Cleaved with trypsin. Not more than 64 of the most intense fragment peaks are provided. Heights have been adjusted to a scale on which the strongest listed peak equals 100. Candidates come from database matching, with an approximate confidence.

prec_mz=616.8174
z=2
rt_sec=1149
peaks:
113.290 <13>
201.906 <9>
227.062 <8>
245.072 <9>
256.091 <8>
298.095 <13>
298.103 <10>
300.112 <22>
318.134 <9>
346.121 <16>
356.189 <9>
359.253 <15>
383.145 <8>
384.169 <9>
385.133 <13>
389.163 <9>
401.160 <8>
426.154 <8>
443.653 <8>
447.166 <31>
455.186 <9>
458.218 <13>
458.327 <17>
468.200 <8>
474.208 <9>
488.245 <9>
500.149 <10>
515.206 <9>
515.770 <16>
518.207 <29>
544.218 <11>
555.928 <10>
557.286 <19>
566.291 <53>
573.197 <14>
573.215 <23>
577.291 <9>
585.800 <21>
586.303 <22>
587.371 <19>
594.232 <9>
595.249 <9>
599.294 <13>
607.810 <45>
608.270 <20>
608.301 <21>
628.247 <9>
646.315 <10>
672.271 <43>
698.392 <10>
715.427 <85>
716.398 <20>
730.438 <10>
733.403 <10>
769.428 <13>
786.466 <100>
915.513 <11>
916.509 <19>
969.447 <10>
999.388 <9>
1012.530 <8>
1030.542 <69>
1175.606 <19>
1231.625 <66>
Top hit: TTDEAQEVLVK
Estimated probability: 0.99
Mods: none | Calculated monoisotopic mass: 1231.6296 Da | Matched intensity: 51% | Cleavages seen: 7 of 10 | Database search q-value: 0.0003 | Neutral mass: 1231.620 Da | Stretches of unproven order: V8-K11
Fragment matches: 300.112 b3-H2O; 318.134 b3; 346.121 internal TDE; 447.166 b4; 458.327 y4; 515.770 y9^2; 518.207 b5; 557.286 y10-H2O^2; 566.291 y10^2; 587.371 y5; 607.810 precursor-H2O^2; 608.301 precursor-NH3^2; 628.247 b6-H2O; 698.392 y6-NH3; 715.427 y6; 769.428 y7-NH3; 786.466 y7; 915.513 y8; 969.447 b9-H2O; 1012.530 y9-H2O; 1030.542 y9